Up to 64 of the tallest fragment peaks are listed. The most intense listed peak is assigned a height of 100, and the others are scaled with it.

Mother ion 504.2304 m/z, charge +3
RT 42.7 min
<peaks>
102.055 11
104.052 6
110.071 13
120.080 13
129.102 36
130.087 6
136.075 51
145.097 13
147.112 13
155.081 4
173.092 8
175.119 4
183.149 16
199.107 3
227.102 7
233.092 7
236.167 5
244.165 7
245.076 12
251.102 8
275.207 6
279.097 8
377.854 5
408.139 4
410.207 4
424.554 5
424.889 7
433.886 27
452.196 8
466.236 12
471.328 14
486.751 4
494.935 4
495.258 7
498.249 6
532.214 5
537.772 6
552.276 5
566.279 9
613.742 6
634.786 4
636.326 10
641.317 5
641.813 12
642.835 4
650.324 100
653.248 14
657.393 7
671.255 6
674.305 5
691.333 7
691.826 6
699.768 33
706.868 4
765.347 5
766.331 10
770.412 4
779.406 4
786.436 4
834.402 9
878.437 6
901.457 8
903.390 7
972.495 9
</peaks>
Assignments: imm. E = 102.055; imm. M = 104.052; y1-H2O = 129.102; y1-NH3 = 130.087; imm. Y = 136.075; y1 = 147.112; y4^2 = 236.167; a2 = 251.102; y2 = 275.207; b2 = 279.097; b3 = 408.139; y4 = 471.328; y9^2 = 486.751; y10^2 = 552.276; y6 = 657.393; y12^2 = 674.305; y7 = 786.436; y8 = 901.457; y9 = 972.495
Best match: YDEMADEADPVKK
Probability correct: 99%
PTMs: none; Elemental formula: C64H99N15O25S; Calculated monoisotopic mass: 1509.6657 Da; Precursor error: +2.4 ppm; Stretches of unproven order: A8-D9, P10-V11

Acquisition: Pellets and lyophilized supernatants were lysed in SDS/TEAB, reduced with DTT, alkylated with IAA and trypsin-digested on S-Trap columns. 1D nanoLC-MS/MS ran on a 75 cm C18 column with a 140 min gradient on an Orbitrap Exploris 480, top-15 DDA. Proteins were cut into peptides with trypsin. Data were collected with HCD fragmentation on Orbitrap Exploris 480.